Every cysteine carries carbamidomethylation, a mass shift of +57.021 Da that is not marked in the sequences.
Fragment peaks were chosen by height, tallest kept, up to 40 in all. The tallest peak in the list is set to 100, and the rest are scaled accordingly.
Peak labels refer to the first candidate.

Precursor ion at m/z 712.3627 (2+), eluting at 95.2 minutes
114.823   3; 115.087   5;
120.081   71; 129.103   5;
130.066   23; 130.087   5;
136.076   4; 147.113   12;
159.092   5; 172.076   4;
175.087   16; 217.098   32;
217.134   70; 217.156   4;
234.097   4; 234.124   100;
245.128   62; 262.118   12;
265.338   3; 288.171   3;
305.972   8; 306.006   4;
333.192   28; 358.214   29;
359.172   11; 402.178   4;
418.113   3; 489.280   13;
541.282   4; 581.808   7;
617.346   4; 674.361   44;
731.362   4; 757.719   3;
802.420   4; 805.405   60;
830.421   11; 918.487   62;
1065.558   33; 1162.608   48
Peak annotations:
| m/z | ion |
|---|---|
| 147.11 | y1 |
| 333.19 | y2 |
| 489.28 | y4 |
| 617.35 | y5 |
| 674.36 | y6 |
| 805.41 | y7 |
| 918.49 | y8 |
| 1065.56 | y9 |
| 1162.61 | y10 |
| 581.81 | y10 2+ |
| 262.12 | b2 |
| 359.17 | b3 |
| 129.10 | y1-H2O |
| 130.09 | y1-NH3 |
| 234.12 | a2 |
| 217.13 | int. FP-CO |
| 245.13 | int. FP |
| 358.21 | int. PFL |
| 120.08 | imm. F |
| 159.09 | imm. W |
What it could be:
* NFPFLMGQGVWK (very high)
Theoretical neutral mass: 1422.7118 Da | Share of listed intensity explained: 82% | Bond coverage: 9 of 11 | Precursor neutral mass: 1422.711 Da

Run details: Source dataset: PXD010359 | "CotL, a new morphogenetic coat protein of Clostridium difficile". Sample source (organism): Clostridioides difficile 630. The study characterises CotL, a spore coat protein of Clostridioides difficile needed for assembly of the spore coat and exosporium. Shotgun proteomics of purified spores was used to identify spore proteins. Only one run, from strain 630 spores, is deposited here. Conditions of this sample: strain: 630; material: spores; extract: total spore proteins, urea 8 M. Peptides were generated by digestion with trypsin. MS2 spectra: HCD, acquired on Q Exactive HF.